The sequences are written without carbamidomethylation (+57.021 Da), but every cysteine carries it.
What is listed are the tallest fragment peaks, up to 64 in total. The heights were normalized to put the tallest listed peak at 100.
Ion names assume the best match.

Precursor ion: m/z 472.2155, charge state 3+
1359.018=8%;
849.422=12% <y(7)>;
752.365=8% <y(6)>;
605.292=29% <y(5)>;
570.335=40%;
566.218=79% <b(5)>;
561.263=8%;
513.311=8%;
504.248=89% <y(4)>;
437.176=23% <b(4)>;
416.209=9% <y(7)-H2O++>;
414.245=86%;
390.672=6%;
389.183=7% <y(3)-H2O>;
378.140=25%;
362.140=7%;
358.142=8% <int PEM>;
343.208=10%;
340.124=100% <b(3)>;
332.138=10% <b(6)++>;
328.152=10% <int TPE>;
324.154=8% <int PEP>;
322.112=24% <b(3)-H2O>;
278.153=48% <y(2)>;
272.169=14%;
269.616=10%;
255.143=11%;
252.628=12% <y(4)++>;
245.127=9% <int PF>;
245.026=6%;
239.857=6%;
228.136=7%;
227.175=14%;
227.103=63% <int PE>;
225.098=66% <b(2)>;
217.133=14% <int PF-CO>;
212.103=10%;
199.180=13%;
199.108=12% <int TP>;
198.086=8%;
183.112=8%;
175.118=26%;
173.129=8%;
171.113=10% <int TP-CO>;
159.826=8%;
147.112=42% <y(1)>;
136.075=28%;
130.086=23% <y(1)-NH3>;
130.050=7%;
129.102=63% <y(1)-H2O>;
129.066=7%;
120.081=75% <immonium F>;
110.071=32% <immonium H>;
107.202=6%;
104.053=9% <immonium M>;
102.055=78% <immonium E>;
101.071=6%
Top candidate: SHDPEPFTPEMK
Confidence: 99%
Mods: none; Precursor error: +0.9 ppm; Intensity explained: 71%; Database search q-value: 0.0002; Protein: Sialate:O-sulfotransferase 1 (WSCD1, Q658N2); Protein's organism: Homo sapiens; Measured neutral mass: 1413.625 Da

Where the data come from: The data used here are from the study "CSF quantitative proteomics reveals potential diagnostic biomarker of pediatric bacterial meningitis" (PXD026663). The sample is from Homo sapiens. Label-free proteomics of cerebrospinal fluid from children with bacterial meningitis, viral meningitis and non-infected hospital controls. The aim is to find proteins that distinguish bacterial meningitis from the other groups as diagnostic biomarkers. The sample: material: cerebrospinal fluid. For digestion, trypsin was used. Run on Q Exactive. Fragment m/z values are singly charged equivalents where a charge could be assigned, and as recorded otherwise.